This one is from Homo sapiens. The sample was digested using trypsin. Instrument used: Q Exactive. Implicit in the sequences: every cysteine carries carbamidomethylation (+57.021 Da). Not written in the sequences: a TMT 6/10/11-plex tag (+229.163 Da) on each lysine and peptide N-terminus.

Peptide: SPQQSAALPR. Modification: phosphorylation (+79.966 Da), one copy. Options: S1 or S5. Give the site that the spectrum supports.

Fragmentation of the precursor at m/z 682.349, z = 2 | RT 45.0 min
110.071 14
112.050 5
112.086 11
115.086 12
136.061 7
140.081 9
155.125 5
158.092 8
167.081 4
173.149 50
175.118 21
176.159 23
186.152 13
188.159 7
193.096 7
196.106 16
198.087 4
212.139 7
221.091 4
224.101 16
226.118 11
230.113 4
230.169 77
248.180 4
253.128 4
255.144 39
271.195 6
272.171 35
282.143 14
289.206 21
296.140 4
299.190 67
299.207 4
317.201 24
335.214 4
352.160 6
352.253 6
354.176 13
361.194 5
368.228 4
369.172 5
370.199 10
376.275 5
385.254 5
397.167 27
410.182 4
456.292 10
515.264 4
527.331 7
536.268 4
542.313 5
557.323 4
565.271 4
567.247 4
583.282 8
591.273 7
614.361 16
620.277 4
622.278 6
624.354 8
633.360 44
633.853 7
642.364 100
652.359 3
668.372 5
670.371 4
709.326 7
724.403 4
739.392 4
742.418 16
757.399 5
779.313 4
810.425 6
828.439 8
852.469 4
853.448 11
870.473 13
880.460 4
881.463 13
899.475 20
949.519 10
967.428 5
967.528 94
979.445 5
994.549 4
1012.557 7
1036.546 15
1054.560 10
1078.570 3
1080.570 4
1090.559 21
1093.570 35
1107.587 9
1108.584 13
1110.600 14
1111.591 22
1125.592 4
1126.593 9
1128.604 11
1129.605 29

Ion evidence (b1+ at 397.167, y7+ at 742.418 and y9+ at 967.528) fits S1, not S5. The modification is located at S1, i.e. S[+79.9663]PQQSAALPR.

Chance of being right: 0.99
Annotated peaks: y1+ (175.118), y2+ (272.171), y3+ (385.254), y4+ (456.292), y5+ (527.331), y6+ (614.361), y7+ (742.418), y8+ (870.473), y9+ (967.528), b1+ (397.167), b3+ (622.278), b7+ (979.445), y1-NH3+ (158.092), y2-NH3+ (255.144), y3-NH3+ (368.228), y7-H2O+ (724.403), y8-H2O+ (852.469), y8-NH3+ (853.448), y9-H2O+ (949.519), b4-H3PO4+ (652.359), b5-H3PO4+ (739.392), b6-H3PO4+ (810.425), b7-H3PO4+ (881.463), b8-H3PO4+ (994.549), a1+ (369.172), precursor-H3PO4++ (633.360), internal SAA (230.113), internal PQQ (354.176), internal PQQSAA (583.282), immonium R-NH3 (112.086), whole tag (230.169)